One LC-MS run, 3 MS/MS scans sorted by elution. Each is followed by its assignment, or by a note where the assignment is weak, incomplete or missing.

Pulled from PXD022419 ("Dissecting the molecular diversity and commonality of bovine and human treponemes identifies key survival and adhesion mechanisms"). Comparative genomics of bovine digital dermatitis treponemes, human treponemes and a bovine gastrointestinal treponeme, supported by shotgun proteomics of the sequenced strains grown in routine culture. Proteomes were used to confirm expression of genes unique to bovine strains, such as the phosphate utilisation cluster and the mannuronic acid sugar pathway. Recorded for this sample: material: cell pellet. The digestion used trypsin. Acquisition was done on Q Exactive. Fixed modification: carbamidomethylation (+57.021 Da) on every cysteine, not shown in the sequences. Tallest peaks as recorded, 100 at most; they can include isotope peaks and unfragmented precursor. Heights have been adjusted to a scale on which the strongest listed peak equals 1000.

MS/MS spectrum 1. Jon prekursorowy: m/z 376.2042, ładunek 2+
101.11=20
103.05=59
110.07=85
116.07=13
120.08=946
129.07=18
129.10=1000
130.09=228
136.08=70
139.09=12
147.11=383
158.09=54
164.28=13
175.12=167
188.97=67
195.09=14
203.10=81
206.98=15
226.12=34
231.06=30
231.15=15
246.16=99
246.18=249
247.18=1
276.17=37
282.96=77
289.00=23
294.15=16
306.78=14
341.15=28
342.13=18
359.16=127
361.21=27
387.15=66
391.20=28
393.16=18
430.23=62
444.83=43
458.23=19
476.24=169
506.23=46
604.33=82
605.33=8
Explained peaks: -
Assignment: unidentified

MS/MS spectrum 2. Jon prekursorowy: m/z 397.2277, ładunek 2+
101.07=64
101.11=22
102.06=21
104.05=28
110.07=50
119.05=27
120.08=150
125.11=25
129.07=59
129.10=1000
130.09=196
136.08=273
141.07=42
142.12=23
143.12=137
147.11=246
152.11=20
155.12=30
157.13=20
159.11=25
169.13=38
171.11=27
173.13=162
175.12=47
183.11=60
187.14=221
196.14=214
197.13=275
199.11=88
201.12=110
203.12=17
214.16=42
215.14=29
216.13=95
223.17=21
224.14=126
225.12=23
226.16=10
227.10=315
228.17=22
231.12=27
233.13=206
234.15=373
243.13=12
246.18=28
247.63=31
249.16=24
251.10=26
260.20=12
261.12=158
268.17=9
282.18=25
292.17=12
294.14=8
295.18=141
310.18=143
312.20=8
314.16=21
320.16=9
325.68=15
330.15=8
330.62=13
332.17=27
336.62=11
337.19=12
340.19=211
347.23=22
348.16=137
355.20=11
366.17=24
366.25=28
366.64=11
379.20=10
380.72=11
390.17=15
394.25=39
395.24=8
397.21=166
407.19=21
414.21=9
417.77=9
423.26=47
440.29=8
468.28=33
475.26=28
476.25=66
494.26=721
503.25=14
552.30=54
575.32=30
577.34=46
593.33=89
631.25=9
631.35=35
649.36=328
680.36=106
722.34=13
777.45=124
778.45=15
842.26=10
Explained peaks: y1 = 147.11, y2 = 234.15, y4 = 494.26, y4++ = 247.63, y5 = 593.33, y6 = 680.36, b2 = 201.12, y1-H2O = 129.10, y1-NH3 = 130.09, y2-H2O = 216.13, y3-H2O = 379.20, y4-H2O = 476.25, y5-H2O = 575.32, b2-H2O = 183.11, b3-H2O = 282.18, a2 = 173.13, int PYS-H2O = 330.15, int PYS = 348.16, immonium K = 101.11, immonium Y = 136.08
Assignment: LSVPYSK
Estimated confidence: fair, 80%
Another precursor seems to contribute: QLAVKPEIYK/3 at m/z 396.91, with y2 = 310.18, y3 = 423.26, y4 = 552.30, y5 = 649.36, y6 = 777.45

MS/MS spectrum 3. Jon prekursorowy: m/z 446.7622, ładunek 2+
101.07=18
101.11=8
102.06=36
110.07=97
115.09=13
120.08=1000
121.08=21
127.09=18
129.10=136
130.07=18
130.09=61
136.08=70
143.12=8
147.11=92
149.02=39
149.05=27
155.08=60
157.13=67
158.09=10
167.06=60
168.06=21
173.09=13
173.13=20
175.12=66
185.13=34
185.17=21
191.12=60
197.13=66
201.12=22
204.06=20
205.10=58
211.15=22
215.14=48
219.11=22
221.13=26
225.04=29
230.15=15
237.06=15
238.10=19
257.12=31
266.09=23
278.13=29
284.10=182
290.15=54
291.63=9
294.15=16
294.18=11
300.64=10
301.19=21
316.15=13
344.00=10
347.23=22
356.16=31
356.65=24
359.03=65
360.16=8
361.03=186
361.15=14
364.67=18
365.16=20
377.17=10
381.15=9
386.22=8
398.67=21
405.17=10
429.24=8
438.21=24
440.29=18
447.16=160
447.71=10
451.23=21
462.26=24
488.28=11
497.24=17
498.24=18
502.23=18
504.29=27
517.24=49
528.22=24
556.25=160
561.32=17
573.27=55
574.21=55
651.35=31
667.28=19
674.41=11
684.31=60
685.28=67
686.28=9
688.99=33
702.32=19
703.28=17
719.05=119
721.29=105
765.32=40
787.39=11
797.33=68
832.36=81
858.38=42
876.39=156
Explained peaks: y1 = 147.11, y3 = 347.23, y4 = 462.26, y5 = 561.32, y6 = 674.41, b2 = 219.11, y1-H2O = 129.10, y1-NH3 = 130.09, a2 = 191.12, int VDT = 316.15, immonium K = 101.11, immonium F = 120.08, immonium F 13C = 121.08
Assignment: FALVDTVK
Estimated confidence: fair, 75%